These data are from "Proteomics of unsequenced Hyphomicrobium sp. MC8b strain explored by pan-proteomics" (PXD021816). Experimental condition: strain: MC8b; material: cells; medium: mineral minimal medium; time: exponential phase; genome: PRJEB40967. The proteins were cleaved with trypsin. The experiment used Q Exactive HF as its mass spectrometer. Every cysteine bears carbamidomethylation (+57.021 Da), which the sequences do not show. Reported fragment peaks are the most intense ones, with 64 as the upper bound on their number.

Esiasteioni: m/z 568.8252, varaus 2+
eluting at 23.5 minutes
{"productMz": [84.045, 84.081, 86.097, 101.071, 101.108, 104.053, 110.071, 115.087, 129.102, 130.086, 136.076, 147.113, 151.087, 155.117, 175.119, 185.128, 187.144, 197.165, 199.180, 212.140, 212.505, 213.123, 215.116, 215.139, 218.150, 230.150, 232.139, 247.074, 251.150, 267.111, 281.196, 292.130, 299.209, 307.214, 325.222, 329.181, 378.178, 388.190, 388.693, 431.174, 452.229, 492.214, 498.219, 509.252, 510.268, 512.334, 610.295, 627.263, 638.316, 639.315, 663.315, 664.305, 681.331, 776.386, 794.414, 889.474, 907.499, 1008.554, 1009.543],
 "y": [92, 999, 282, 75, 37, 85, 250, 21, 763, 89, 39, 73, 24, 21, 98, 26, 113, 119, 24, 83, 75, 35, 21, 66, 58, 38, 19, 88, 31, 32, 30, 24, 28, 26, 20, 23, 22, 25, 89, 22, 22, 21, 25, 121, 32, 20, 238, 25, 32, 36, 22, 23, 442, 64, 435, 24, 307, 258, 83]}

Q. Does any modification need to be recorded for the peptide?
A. No reportable modification.

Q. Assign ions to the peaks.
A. 84.081 = imm K-NH3, 86.097 = imm L/I, 101.108 = a1, 136.076 = imm Y, 175.119 = y1, 185.128 = internal LA, 187.144 = internal TI-CO, 212.140 = b2-H2O, 213.123 = b2-NH3, 215.116 = y2-NH3, 215.139 = internal TI, 230.150 = b2, 232.139 = y2, 325.222 = b3-H2O, 378.178 = y3-NH3, 452.229 = y4, 509.252 = y5, 610.295 = y6, 663.315 = y7-H2O, 664.305 = y7-NH3, 681.331 = y7, 794.414 = y8, 907.499 = y9, 1008.554 = y10

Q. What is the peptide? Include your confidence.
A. KTILATGGYGR, almost certain

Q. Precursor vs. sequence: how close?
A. The deviation from the calculated m/z of 568.8248 is +0.8 ppm.

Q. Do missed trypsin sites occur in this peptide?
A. n = 1; after K1.

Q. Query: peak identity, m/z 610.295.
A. For m/z 610.295, the assignment is y6: the last 6 residues (TGGYGR), charge 1+.

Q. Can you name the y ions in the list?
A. y1, y2, y4, y5, y6, y7, y8, y9 and y10.